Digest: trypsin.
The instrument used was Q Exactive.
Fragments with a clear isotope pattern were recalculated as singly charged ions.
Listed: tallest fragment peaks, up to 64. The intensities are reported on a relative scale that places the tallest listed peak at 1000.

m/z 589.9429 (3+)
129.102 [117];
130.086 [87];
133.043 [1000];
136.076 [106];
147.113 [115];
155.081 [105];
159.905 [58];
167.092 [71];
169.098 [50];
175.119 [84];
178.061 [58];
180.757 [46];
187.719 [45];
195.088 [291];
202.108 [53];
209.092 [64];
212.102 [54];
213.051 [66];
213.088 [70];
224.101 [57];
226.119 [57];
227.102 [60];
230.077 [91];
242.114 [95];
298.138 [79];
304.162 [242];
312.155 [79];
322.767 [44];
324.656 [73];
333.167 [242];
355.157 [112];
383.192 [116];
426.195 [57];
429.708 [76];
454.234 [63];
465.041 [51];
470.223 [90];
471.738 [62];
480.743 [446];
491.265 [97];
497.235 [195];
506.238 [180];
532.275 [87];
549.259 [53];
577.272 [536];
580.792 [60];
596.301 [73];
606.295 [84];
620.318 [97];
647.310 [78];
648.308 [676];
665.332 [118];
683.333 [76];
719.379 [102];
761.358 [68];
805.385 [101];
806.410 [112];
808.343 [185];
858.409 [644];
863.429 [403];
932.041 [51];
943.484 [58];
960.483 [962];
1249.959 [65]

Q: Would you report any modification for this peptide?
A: Yes. Modification list: carbamidomethylation on C8 and carbamidomethylation on C14.

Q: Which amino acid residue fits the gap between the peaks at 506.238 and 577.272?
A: The gap amounts to 71.034; the matching residue is alanine (A) at residue mass 71.037.

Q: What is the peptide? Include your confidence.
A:
- GHPDVAAC[Carbamidomethyl]PGSLDC[Carbamidomethyl]ALK (confident)

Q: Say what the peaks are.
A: 133.043 C(cam) immonium, 960.483 y9, 648.308 b7, 577.272 b6, 480.743 y9++, 863.429 y8, 195.088 b2, 808.343 b8, 506.238 b5, 129.102 y1-H2O, 383.192 PDVA internal, 147.113 y1, 806.410 y7, 155.081 PG internal, 719.379 y6, 491.265 y4, 620.318 a7, 242.114 PGS internal, 470.223 PGSLD internal, 130.086 y1-NH3, 606.295 y5, 312.155 PDV internal, 324.656 b7++, 167.092 a2, 213.088 PD internal, 471.738 y9-H2O++, 224.101 PGS-H2O internal

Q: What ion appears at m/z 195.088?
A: The ion at m/z 195.088 is b2, corresponding to the first 2 residues (GH), charge 1+.

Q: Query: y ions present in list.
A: y1, y4, y5, y6, y7, y8 and y9.

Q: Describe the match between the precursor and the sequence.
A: The expected m/z is 589.9433, making the error -0.6 ppm.

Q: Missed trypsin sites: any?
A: None present.